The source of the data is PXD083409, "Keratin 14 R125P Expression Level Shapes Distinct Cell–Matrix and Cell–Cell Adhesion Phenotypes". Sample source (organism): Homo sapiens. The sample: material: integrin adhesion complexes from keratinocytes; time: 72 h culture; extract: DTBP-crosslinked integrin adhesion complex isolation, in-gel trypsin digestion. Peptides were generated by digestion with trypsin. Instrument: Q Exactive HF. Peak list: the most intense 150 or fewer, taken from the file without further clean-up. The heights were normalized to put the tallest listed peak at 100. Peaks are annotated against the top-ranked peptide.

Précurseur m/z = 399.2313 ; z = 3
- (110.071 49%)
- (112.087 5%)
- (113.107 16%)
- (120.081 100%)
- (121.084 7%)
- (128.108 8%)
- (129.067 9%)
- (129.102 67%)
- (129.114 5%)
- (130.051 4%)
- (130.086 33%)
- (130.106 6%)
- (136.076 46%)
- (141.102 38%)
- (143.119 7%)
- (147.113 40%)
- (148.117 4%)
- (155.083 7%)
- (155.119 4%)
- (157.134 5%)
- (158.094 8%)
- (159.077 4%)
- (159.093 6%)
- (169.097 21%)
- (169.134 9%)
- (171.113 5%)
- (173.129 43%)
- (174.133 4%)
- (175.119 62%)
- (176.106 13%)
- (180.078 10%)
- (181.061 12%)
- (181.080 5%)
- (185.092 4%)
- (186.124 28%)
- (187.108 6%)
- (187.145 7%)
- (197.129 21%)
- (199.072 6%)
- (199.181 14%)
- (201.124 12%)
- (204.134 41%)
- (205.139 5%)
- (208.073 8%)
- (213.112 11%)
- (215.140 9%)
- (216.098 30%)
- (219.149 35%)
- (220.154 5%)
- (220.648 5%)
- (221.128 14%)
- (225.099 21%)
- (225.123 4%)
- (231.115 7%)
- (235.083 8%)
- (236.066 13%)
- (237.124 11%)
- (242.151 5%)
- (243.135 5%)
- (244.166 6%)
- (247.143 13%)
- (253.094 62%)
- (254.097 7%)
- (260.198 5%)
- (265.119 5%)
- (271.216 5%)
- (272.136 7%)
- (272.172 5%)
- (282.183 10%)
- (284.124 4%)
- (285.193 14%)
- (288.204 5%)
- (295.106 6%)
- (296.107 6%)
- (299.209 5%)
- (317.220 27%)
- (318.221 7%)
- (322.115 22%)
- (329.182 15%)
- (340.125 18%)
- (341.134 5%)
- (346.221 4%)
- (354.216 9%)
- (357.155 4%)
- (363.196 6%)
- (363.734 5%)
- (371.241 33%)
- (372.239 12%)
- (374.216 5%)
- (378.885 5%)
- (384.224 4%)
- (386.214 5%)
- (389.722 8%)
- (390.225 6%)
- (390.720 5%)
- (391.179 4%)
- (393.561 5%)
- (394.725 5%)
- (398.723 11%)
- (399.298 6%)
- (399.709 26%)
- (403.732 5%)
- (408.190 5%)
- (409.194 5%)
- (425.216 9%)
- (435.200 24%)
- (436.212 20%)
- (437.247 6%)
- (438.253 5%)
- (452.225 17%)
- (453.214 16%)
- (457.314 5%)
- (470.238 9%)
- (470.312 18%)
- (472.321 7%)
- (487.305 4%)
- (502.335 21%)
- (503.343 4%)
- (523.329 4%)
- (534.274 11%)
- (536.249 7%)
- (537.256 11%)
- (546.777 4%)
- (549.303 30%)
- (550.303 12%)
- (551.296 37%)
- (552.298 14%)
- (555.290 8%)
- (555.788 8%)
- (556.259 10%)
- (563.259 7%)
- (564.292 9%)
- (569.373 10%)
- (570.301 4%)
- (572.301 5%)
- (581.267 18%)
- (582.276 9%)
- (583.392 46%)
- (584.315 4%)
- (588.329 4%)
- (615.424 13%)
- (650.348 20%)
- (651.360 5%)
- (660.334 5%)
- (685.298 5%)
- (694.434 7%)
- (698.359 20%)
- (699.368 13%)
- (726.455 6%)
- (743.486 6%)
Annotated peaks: 147.113 [y1 +K], 204.134 [y2 +G], 317.220 [y3 +I], 502.335 [y4 +K(cam)], 615.424 [y5 +I], 743.486 [y6 +Q], 372.239 [y6²⁺], 253.094 [b2 +DH], 340.125 [b3 +S], 453.214 [b4 +I], 581.267 [b5 +Q], 129.102 [y1-H2O], 130.086 [y1-NH3], 186.124 [y2-H2O], 187.108 [y2-NH3], 299.209 [y3-H2O], 726.455 [y6-NH3], 363.734 [y6-NH3²⁺], 235.083 [b2-H2O], 322.115 [b3-H2O], 435.200 [b4-H2O], 563.259 [b5-H2O], 225.099 [a2], 425.216 [a4], 393.561 [precursor-NH3³⁺], 329.182 [int SIQ], 110.071 [imm(H)], 148.117 [y1 isotope], 205.139 [y2 isotope], 254.097 [b2 isotope], 318.221 [y3 isotope], 503.343 [y4 isotope], 582.276 [b5 isotope]
Likeliest peptide: DHSIQIK(cam)IGK
Conf.: 0.90
Competing matches: none in contention
Modified residues: carbamidomethylation on K7 | Chemical formula: C52H90N16O16 | Calculated mass: 1194.6721 Da | Precursor mass error: -0.0 ppm | Matched intensity: 31% | Cleavages seen: 8 of 9 | Source protein: Laminin subunit alpha-3 (LAMA3, Q16787) | Location: 2679-2688 | Protein's organism: Homo sapiens | Order taken from the database: D1-H2